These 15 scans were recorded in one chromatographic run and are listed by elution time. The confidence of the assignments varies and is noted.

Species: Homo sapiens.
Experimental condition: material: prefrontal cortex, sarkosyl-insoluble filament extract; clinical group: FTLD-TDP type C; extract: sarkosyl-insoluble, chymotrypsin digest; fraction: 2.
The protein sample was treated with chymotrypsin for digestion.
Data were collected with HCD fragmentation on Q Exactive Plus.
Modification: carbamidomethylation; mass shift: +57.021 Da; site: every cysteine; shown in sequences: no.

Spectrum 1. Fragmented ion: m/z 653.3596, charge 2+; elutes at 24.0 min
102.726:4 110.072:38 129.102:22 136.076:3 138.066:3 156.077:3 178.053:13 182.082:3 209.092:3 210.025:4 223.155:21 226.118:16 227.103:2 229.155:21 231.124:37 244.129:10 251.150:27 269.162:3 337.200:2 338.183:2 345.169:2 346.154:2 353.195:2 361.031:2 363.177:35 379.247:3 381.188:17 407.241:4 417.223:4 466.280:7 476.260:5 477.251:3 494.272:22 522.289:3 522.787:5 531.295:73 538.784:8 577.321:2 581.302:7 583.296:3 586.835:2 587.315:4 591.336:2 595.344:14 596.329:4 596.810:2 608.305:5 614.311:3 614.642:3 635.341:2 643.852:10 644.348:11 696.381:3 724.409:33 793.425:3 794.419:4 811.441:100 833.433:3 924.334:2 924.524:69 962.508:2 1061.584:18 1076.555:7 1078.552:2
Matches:
- DKHISPRQNPL selected as M+1 [0.99]
Annotated peaks: imm H = 110.072 | internal HI-CO = 223.155 | b2-H2O = 226.118 | b2-NH3 = 227.103 | y2 = 229.155 | b2 = 244.129 | internal HI = 251.150 | internal HIS = 338.183 | a3 = 353.195 | b3-H2O = 363.177 | internal KHI = 379.247 | b3 = 381.188 | a4 = 466.280 | b4-H2O = 476.260 | b4 = 494.272 | y9-H2O++ = 522.289 | y9-NH3++ = 522.787 | y9++ = 531.295 | b9++ = 538.784 | b5 = 581.302 | y10-NH3++ = 586.835 | y10++ = 595.344 | precursor-H2O++ = 643.852 | precursor-NH3++ = 644.348 | y6 = 724.409 | y7-H2O = 793.425 | y7-NH3 = 794.419 | y7 = 811.441 | y8 = 924.524 | b8 = 962.508 | y9 = 1061.584 | b9 = 1076.555

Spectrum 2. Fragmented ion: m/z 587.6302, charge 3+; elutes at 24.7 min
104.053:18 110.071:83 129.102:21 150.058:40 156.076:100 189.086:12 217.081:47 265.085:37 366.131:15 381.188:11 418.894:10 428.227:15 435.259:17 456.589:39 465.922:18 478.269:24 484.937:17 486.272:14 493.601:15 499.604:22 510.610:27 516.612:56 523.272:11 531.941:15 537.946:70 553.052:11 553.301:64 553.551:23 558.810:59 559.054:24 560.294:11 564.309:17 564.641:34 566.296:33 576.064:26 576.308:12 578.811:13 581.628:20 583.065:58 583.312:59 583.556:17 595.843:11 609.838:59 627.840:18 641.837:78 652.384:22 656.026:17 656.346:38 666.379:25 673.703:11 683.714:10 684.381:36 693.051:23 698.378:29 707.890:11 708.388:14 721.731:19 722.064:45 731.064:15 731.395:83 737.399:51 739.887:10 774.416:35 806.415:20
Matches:
- ITRDKVERM(+15.99)HITDM [0.90]
Mass error: -1.2 ppm
Annotated peaks: imm M = 104.053 | imm H = 110.071 | y1 = 150.058 | y2 = 265.085 | y3 = 366.131 | precursor-CH4SO+++ = 566.296 | precursor-H2O+++ = 581.628 | b10++ = 641.837 | b11++ = 698.378 | b13++ = 806.415

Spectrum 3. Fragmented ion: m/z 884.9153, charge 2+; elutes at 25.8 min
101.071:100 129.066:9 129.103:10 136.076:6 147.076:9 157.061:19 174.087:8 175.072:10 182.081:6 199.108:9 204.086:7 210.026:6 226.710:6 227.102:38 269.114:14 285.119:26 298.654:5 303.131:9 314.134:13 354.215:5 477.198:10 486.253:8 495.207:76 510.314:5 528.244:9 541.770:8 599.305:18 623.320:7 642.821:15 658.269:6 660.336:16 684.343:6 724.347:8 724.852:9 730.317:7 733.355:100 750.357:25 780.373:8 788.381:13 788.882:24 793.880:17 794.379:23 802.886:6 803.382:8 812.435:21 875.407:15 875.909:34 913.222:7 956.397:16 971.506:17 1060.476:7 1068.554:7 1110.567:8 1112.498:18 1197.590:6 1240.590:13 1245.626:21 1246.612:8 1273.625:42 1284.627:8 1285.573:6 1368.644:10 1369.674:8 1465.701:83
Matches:
- SSQPGAKRPSNYPESY selected as M+1 [0.99]
Annotated peaks: imm Q = 101.071 | internal GA = 129.066 | imm Y = 136.076 | a2 = 147.076 | b2-H2O = 157.061 | b2 = 175.072 | y1 = 182.081 | internal PE-CO = 199.108 | internal PE = 227.102 | y2 = 269.114 | b3-H2O = 285.119 | b3 = 303.131 | internal PES = 314.134 | internal PGAK = 354.215 | y4-H2O = 477.198 | y4 = 495.207 | internal PGAKR = 510.314 | b6 = 528.244 | y5 = 658.269 | y13-H2O++ = 724.347 | y13-H2O++ M+1 = 724.852 | y13++ = 733.355 | b14++ = 750.357 | y14-H2O++ = 788.381 | y14-H2O++ M+1 = 788.882 | b15++ = 793.880 | b15++ M+1 = 794.379 | b8 = 812.435 | precursor-H2O++ = 875.407 | precursor-NH3++ = 875.909 | y8 = 956.397 | b11 = 1110.567 | y9 = 1112.498 | y10 = 1240.590 | a12 = 1245.626 | b12 = 1273.625 | y12 = 1368.644 | y13 = 1465.701

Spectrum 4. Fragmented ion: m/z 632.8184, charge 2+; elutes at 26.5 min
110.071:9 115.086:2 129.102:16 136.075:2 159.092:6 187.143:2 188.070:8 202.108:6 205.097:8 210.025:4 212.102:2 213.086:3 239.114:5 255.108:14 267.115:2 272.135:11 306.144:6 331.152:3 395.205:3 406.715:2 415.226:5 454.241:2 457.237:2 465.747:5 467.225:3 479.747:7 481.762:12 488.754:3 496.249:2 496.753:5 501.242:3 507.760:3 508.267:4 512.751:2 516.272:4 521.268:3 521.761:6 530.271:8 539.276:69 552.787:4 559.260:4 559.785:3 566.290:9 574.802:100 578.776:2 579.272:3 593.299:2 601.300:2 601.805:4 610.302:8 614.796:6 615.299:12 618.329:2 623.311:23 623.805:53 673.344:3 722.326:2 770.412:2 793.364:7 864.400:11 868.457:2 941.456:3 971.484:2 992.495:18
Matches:
- DRKAAMRETW selected as M+1 [0.99]
Annotated peaks: imm W = 159.092 | y1 = 205.097 | b2-NH3 = 255.108 | b2 = 272.135 | y2 = 306.144 | b7-NH3++ = 406.715 | b7++ = 415.226 | b4-NH3 = 454.241 | b8++ = 479.747 | y8++ = 496.753 | b9-H2O++ = 521.268 | b9-NH3++ = 521.761 | b9++ = 530.271 | y9-NH3++ = 566.290 | y9++ = 574.802 | precursor-H2O++ = 623.311 | precursor-NH3++ = 623.805 | b6 = 673.344 | y5 = 722.326 | y6 = 793.364 | y7 = 864.400 | b8-NH3 = 941.456 | y8 = 992.495

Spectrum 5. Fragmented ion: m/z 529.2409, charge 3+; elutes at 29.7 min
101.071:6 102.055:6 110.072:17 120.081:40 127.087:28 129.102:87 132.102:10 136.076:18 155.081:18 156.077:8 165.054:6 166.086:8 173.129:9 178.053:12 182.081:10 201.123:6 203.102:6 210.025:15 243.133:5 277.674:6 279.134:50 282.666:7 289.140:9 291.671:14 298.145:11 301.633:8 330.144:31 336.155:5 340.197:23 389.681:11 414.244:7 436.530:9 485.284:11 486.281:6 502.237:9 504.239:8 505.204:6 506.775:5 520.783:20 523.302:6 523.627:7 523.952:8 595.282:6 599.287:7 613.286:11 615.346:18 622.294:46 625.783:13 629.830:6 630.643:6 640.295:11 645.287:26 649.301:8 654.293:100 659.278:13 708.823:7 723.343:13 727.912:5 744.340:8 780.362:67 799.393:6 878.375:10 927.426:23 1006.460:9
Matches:
- GPM(+15.99)KGGN(+0.98)FGGRSSGPY [0.85]
Mass error: +1.1 ppm
Annotated peaks: imm F = 120.081 | a2 = 127.087 | imm Y = 136.076 | b2 = 155.081 | y1 = 182.081 | y2 = 279.134 | b7++ = 330.144 | y3 = 336.155 | b7-CH4SO = 595.282 | b13++ = 625.783 | b14-H2O++ = 645.287 | b14++ = 654.293 | b7 = 659.278 | y7 = 723.343 | y8 = 780.362 | y9 = 927.426

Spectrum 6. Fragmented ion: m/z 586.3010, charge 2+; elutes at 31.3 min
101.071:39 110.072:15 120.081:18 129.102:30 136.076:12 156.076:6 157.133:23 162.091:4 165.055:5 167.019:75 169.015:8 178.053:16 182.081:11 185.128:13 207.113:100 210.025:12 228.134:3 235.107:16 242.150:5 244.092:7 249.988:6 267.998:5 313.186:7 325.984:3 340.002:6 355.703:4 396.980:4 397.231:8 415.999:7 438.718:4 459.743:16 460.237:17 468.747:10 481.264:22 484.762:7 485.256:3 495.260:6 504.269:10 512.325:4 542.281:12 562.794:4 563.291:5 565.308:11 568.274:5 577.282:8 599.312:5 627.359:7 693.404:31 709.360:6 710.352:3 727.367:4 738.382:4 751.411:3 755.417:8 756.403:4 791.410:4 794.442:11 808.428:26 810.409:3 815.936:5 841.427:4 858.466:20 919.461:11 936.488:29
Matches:
- SFQDKRNLY selected as M+1 [0.99]
Annotated peaks: imm Q = 101.071 | imm F = 120.081 | imm Y = 136.076 | y1 = 182.081 | a2 = 207.113 | internal NL = 228.134 | b2 = 235.107 | internal QD = 244.092 | b7++ = 438.718 | y7-H2O++ = 459.743 | y7-NH3++ = 460.237 | y7++ = 468.747 | b8++ = 495.260 | y8++ = 542.281 | y4 = 565.308 | precursor-NH3++ = 577.282 | y5 = 693.404 | y6-NH3 = 791.410 | y6 = 808.428 | y7-NH3 = 919.461 | y7 = 936.488

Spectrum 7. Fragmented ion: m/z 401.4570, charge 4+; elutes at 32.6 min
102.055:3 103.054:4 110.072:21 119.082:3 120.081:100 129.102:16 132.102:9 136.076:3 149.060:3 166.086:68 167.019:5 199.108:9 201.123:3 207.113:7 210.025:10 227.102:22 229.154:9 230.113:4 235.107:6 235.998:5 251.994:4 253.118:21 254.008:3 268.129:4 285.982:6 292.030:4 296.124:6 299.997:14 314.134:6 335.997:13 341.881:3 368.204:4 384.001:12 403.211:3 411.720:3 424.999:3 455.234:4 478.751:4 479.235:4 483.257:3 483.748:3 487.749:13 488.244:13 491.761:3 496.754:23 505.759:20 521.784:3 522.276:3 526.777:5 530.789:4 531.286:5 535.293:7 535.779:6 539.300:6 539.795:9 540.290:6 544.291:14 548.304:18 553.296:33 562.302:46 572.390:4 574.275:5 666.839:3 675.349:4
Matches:
- QARKGGHSSTLPESF selected as M+1 [0.99]
Annotated peaks: imm E = 102.055 | imm H = 110.072 | imm F = 120.081 | y1 = 166.086 | internal PE-CO = 199.108 | internal PE = 227.102 | y2-H2O = 235.107 | y2 = 253.118 | internal PES-H2O = 296.124 | internal PES = 314.134 | b7++ = 368.204 | b8++ = 411.720 | b9++ = 455.234 | b10-H2O++ = 496.754 | b10++ = 505.759 | b11-H2O++ = 553.296 | b11++ = 562.302 | b13-NH3++ = 666.839 | b13++ = 675.349

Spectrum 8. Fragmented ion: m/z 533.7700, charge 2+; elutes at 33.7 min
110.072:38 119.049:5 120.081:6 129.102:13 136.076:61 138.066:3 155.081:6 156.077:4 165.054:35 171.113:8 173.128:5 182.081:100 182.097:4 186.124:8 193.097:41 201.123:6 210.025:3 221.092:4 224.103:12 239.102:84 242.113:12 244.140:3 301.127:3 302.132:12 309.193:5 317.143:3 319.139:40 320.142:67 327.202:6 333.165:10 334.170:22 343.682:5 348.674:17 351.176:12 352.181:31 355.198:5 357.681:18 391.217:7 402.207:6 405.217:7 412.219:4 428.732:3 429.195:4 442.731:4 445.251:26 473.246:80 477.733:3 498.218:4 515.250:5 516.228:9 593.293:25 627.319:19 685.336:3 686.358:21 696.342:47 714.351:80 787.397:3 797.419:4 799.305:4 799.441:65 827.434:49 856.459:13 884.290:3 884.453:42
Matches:
- SRSAAPGSLGY selected as M+1 [0.99]
Annotated peaks: imm Y = 136.076 | internal PG = 155.081 | internal LG = 171.113 | internal SL-CO = 173.128 | y1 = 182.081 | internal SL = 201.123 | y2-H2O = 221.092 | internal PGS-H2O = 224.103 | y2 = 239.102 | internal PGS = 242.113 | b2 = 244.140 | b8-H2O++ = 348.674 | y3 = 352.181 | internal PGSL = 355.198 | b8++ = 357.681 | b4 = 402.207 | b9-H2O++ = 405.217 | internal PGSLG = 412.219 | b10++ = 442.731 | a5 = 445.251 | b5 = 473.246 | y6 = 593.293 | b7 = 627.319 | a8 = 686.358 | b8-H2O = 696.342 | b8 = 714.351 | a9 = 799.441 | b9 = 827.434 | a10 = 856.459 | b10 = 884.453

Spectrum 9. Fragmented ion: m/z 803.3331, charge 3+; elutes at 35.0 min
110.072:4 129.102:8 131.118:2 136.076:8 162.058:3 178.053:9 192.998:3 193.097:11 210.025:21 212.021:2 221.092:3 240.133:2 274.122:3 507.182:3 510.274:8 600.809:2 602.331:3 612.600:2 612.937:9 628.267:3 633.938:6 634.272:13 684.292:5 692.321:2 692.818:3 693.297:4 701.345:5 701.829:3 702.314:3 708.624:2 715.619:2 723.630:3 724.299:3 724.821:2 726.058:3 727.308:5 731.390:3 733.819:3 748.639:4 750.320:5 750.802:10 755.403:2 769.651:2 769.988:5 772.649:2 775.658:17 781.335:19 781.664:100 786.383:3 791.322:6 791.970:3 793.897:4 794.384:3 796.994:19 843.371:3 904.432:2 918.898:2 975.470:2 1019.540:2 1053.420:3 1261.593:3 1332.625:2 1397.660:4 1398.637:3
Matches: not identified

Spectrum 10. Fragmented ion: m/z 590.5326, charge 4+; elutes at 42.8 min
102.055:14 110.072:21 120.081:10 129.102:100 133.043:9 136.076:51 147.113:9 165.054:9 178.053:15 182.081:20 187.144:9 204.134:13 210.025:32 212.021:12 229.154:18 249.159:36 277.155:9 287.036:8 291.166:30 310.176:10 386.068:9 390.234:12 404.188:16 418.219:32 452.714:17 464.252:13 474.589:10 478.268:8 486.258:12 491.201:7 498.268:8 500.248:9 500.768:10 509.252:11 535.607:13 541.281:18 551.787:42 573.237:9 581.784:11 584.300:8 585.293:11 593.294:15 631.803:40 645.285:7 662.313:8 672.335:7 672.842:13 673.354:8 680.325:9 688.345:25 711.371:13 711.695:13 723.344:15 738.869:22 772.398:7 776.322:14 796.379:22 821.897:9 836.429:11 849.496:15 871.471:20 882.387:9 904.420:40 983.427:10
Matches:
- KYTAESSDTLCPRCAEVVSGK selected as M+1 [0.99]
Annotated peaks: imm E = 102.055 | y1-H2O = 129.102 | imm C(cam) = 133.043 | imm Y = 136.076 | y1 = 147.113 | y2 = 204.134 | y3 = 291.166 | y4 = 390.234 | b4 = 464.252 | y10++ = 551.787 | b5 = 593.294 | y11++ = 631.803 | b6-H2O = 662.313 | b6 = 680.325 | y12++ = 688.345 | y13++ = 738.869 | y14++ = 796.379 | b8 = 882.387 | b9 = 983.427

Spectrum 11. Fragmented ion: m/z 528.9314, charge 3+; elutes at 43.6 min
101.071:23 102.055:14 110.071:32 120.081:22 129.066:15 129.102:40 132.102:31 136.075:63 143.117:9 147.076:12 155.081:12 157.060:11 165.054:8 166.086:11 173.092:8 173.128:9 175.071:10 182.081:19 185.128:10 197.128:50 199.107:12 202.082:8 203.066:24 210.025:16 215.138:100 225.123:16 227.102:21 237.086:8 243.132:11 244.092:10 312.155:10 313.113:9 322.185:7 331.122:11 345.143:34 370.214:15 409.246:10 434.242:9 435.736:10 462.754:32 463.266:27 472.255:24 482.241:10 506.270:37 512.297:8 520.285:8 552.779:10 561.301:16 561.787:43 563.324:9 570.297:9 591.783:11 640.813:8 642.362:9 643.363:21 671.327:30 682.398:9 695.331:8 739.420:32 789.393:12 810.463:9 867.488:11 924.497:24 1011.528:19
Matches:
- EISDQSGGAGGLRSHL selected as M+1 [0.99]
Annotated peaks: imm Q = 101.071 | a1 = 102.055 | imm H = 110.071 | internal GA = 129.066 | y1 = 132.102 | internal SD-CO = 175.071 | internal SGG = 202.082 | internal SD = 203.066 | a2 = 215.138 | b2-H2O = 225.123 | b2 = 243.132 | internal DQ = 244.092 | b3-H2O = 312.155 | internal SDQ-H2O = 313.113 | internal SDQ = 331.122 | y7++ = 370.214 | y9++ = 434.242 | y10++ = 462.754 | y11++ = 506.270 | y4 = 512.297 | y12-NH3++ = 561.787 | y12++ = 570.297 | y14++ = 671.327 | y6 = 682.398 | y7 = 739.420 | y8 = 810.463 | y10 = 924.497 | y11 = 1011.528

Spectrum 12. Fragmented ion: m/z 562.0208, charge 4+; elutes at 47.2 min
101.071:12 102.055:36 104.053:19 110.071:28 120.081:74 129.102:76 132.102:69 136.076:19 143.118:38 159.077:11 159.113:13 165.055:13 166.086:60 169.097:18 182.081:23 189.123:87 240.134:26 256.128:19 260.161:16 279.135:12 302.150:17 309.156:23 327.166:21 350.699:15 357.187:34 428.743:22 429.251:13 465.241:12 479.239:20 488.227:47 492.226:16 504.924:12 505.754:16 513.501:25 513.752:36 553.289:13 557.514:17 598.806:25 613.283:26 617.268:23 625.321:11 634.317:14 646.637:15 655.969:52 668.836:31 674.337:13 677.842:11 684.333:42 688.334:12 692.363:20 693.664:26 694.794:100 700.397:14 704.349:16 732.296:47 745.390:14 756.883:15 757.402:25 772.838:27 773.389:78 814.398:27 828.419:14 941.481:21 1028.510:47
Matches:
- REAMEDEANRADVGHRQIF selected as M+1 [0.99]
Annotated peaks: imm Q = 101.071 | imm E = 102.055 | imm M = 104.053 | imm H = 110.071 | imm F = 120.081 | y1 = 166.086 | y5++ = 350.699 | b3 = 357.187 | y7++ = 428.743 | b4 = 488.227 | y13+++ = 504.924 | precursor-NH3++++ = 557.514 | b16+++ = 613.283 | b5 = 617.268 | b17+++ = 655.969 | y12++ = 692.363 | b18+++ = 693.664 | b12++ = 694.794 | b6 = 732.296 | y13++ = 756.883 | y6 = 757.402 | b14++ = 772.838 | y14++ = 814.398

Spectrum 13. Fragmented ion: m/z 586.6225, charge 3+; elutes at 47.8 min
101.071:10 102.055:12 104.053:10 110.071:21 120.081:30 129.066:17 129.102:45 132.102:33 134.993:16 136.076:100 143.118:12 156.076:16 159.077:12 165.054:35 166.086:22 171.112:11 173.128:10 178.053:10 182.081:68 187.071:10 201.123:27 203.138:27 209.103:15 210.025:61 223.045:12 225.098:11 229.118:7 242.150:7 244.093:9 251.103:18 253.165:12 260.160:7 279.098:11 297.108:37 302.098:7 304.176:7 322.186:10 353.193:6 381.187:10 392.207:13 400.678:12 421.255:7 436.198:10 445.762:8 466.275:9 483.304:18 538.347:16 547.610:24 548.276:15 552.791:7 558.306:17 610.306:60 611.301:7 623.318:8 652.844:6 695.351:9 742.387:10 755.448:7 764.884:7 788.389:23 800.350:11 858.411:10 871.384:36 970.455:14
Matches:
- LRAKTGGAYGEDLGADY selected as M+1 [0.90]
Annotated peaks: imm E = 102.055 | imm Y = 136.076 | y1 = 182.081 | internal LGA = 242.150 | internal GAD = 244.093 | b2-NH3 = 253.165 | y2-H2O = 279.098 | y2 = 297.108 | internal GED = 302.098 | b11++ = 552.791 | b12++ = 610.306 | b14++ = 695.351 | b8 = 755.448 | b16++ = 788.389

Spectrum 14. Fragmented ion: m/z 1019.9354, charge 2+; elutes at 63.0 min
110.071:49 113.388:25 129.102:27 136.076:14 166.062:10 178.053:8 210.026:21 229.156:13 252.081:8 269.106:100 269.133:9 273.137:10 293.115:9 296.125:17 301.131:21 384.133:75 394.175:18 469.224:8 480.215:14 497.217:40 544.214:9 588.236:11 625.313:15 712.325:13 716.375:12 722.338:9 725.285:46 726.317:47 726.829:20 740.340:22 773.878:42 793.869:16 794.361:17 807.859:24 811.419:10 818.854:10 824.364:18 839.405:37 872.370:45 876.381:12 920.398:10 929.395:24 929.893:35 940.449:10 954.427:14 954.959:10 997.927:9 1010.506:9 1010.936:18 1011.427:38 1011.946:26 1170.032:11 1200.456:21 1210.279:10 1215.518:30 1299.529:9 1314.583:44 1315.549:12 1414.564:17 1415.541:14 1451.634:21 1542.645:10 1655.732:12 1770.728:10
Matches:
- MHDLKDVTCDVHYENY [0.99]
Mass error: +0.1 ppm
Annotated peaks: imm H = 110.071 | imm Y = 136.076 | b2 = 269.106 | internal YE = 293.115 | y2 = 296.125 | internal HY = 301.131 | b3 = 384.133 | a4 = 469.224 | b4 = 497.217 | internal HYEN = 544.214 | y4 = 588.236 | b5 = 625.313 | b6-H2O = 722.338 | y5 = 725.285 | b12++ = 726.317 | b6 = 740.340 | b13++ = 807.859 | y6 = 824.364 | b7 = 839.405 | b14++ = 872.370 | b15-H2O++ = 920.398 | b15++ = 929.395 | b15++ M+1 = 929.893 | b8 = 940.449 | y15++ = 954.427 | precursor-H2O++ = 1010.936 | precursor-NH3++ = 1011.427 | y9 = 1200.456 | b10 = 1215.518 | y10 = 1299.529 | b11 = 1314.583 | y11 = 1414.564 | b12 = 1451.634 | y12 = 1542.645 | y13 = 1655.732

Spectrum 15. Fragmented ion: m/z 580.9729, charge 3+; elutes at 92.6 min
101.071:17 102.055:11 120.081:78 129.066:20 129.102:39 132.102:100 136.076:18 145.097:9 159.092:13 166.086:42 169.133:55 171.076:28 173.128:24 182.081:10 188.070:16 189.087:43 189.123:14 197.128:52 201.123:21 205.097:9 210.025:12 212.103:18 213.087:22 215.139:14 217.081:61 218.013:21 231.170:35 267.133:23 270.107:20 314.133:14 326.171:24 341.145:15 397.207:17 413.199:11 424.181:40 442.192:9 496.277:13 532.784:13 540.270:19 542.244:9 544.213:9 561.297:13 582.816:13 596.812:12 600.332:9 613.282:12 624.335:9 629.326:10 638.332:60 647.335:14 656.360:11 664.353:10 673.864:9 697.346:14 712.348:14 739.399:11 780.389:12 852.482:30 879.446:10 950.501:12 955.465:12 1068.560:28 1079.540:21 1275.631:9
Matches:
- TDPVEAVKDIPDGATVL selected as M+1 [0.99]
Annotated peaks: imm E = 102.055 | y1 = 132.102 | a2 = 189.087 | b2 = 217.081 | y2 = 231.170 | internal PDG = 270.107 | b3 = 314.133 | internal PVE = 326.171 | internal PDGA = 341.145 | internal PVEA = 397.207 | b4 = 413.199 | internal PDGAT = 442.192 | internal PVEAV = 496.277 | b5 = 542.244 | b6 = 613.282 | y13++ = 664.353 | b7 = 712.348 | b9 = 955.465 | b10 = 1068.560